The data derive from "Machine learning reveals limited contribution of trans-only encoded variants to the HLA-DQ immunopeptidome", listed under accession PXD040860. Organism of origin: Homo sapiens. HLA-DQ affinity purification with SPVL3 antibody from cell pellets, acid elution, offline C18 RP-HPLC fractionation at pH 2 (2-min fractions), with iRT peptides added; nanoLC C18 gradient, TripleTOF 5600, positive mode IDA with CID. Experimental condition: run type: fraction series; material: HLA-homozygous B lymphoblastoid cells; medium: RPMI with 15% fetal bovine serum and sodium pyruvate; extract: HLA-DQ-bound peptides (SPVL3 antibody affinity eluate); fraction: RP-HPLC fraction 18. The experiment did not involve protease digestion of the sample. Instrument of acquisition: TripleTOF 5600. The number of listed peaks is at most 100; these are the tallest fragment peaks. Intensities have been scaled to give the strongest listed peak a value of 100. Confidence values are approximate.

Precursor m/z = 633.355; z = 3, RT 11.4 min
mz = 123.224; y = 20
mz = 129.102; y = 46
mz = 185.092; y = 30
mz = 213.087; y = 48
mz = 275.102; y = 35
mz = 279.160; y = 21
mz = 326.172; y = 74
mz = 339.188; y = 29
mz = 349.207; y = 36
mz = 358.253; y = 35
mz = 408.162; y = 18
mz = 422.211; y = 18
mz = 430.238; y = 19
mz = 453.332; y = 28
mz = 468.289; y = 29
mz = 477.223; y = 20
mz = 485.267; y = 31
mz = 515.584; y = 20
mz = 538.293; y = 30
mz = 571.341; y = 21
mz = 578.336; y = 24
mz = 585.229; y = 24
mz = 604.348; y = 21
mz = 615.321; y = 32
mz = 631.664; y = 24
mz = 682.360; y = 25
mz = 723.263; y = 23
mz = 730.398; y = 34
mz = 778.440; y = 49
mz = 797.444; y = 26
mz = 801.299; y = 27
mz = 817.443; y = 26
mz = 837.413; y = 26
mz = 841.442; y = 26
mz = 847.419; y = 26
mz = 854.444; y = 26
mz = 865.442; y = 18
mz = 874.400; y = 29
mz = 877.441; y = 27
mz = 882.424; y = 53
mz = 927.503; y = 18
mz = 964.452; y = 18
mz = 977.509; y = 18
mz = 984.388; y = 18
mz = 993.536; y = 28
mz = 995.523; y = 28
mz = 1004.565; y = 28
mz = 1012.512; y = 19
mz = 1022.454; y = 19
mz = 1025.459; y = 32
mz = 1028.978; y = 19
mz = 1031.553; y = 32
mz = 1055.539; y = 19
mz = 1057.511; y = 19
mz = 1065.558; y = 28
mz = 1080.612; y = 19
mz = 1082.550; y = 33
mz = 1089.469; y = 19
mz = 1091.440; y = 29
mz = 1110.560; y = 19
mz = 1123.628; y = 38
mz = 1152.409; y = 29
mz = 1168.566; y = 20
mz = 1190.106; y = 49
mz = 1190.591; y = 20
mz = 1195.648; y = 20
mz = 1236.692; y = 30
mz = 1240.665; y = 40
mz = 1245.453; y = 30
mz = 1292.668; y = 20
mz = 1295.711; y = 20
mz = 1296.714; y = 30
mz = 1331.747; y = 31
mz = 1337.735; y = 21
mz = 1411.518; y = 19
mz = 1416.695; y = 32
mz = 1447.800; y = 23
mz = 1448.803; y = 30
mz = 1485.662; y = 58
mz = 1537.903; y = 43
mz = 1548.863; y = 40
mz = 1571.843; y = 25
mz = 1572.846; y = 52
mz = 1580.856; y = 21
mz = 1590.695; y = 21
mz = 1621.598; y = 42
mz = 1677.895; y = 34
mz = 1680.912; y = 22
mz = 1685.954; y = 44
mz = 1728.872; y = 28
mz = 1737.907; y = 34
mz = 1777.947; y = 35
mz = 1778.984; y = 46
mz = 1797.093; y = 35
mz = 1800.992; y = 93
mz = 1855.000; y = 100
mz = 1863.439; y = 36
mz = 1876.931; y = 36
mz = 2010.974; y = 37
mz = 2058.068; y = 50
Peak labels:
- 349.207: y3 +KTT
- 1004.565: y9
- 1331.747: y12 +GRN
- 730.398: y13²⁺ +Q
- 1572.846: y14 +L
- 1685.954: y15 +L
- 1800.992: y16 +D
- 213.087: b2 +PD
- 326.172: b3 +L
- 1448.803: b13
- 1778.984: b16 +TKT
- 778.440: y14-NH3²⁺
- 877.441: b8-NH3
- 1190.591: b11-NH3
- 185.092: a2
Interpretation: PDLLQGRNPESLKTKTT - very strong
Chemical formula: C81H140N24O28
Calculated monoisotopic mass: 1897.0269 Da
Explained intensity: 21%
Bond coverage: 9 of 16
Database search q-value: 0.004
Protein's organism: Homo sapiens
Residues the ladder does not order: G6-N8, P9-K13, K15-T16